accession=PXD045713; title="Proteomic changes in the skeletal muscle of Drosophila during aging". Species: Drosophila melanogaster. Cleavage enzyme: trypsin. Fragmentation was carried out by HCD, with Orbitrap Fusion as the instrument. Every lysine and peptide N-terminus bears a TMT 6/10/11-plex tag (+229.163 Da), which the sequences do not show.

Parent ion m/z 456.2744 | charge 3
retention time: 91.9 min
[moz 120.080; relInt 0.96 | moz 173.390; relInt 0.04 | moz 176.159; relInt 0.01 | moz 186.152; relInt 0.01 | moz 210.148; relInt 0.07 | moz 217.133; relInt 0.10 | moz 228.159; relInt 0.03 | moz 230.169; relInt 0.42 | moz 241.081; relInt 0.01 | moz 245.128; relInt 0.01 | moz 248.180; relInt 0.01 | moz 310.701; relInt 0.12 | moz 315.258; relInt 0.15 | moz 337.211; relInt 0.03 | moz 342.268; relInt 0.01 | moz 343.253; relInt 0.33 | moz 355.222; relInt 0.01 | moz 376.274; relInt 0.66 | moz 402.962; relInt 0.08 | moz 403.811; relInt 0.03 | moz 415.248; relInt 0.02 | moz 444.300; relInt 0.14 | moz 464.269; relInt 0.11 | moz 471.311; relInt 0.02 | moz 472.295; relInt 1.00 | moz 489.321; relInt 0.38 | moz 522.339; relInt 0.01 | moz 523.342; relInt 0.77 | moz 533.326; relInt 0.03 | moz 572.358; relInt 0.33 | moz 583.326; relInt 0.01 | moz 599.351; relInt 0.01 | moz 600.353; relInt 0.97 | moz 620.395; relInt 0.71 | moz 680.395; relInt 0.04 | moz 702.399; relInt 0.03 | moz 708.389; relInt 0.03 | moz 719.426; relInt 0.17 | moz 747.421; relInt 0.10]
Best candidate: LEQFPFK
Conf.: 0.98
Could also be: none close
Modified residues: only the fixed ones | Elemental formula: C61[13C]8H105N11[15N]2O15 | Source protein: Houki (Hou, Q9VWS1) | Position in protein: 19-25 | Observed mass: 1365.801 Da
Assigned peaks: 120.08 (imm(F)), 217.13 (internal FP-CO), 230.17 (intact tag), 245.13 (internal FP), 310.70 (y3++), 315.26 (a1), 343.25 (b1), 376.27 (y1), 444.30 (a2), 472.30 (b2), 523.34 (y2), 572.36 (a3), 583.33 (b3-NH3), 600.35 (b3), 620.40 (y3), 719.43 (a4), 747.42 (b4)